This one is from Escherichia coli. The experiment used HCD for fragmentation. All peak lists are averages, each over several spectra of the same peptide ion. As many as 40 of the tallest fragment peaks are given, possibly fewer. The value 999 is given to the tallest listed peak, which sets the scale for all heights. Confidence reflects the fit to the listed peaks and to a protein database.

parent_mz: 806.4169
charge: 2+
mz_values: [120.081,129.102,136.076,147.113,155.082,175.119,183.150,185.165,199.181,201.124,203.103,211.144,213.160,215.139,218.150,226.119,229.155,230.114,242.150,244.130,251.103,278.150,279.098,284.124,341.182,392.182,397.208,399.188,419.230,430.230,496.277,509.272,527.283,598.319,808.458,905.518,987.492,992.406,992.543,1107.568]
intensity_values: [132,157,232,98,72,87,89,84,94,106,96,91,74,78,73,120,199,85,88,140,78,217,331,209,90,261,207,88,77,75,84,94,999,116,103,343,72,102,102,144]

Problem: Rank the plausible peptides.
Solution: YDLLDSPPLAPPDAK
Estimated probability: 0.99
Next best: none close

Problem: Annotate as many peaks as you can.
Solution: 527.283: y5, 905.518: y9, 279.098: b2, 392.182: b3, 136.076: imm. Y, 284.124: int(PDA), 129.102: y1-H2O, 1107.568: y11, 598.319: y6, 201.124: y2-NH3, 808.458: y8, 992.543: y10, 147.113: y1, 509.272: y5-H2O, 211.144: int(PL), 183.150: int(PL-CO), 251.103: a2, 430.230: y4, 218.150: y2